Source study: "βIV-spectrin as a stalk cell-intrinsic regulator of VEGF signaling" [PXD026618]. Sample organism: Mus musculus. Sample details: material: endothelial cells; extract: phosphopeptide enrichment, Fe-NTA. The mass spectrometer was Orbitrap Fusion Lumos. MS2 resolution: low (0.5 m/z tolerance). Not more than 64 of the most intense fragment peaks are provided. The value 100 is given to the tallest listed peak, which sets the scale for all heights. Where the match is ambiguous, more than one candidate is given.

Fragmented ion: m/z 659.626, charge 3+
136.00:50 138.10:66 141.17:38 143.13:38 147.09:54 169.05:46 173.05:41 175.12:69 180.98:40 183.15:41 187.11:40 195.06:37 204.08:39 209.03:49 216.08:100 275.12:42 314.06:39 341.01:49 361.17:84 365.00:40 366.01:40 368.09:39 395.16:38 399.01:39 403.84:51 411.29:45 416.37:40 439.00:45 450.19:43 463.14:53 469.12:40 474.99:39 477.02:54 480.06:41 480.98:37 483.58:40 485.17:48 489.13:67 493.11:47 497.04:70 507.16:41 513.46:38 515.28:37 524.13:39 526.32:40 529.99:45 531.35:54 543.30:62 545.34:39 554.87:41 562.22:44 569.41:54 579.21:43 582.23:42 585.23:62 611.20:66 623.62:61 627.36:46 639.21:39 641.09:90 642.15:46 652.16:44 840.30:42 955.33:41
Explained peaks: 175.12 -> y1 | 361.17 -> y3 | 489.13 -> y4 | 652.16 -> y5 | 840.30 -> y7 | 955.33 -> y8 | 216.08 -> b2 | 543.30 -> b5 | 569.41 -> b10++ | 627.36 -> p-H3PO4+++ | 136.00 -> Y immonium
Matches:
- SQIDVALS[+79.9663]QDSTYQGER	55%
- S[+79.9663]QIDVALSQDSTYQGER	35%
Source protein: Regulator of nonsense transcripts 1 (Upf1, Q9EPU0)
Residues: 1095-1111
Species: Mus musculus
Precursor neutral mass: 1975.856 Da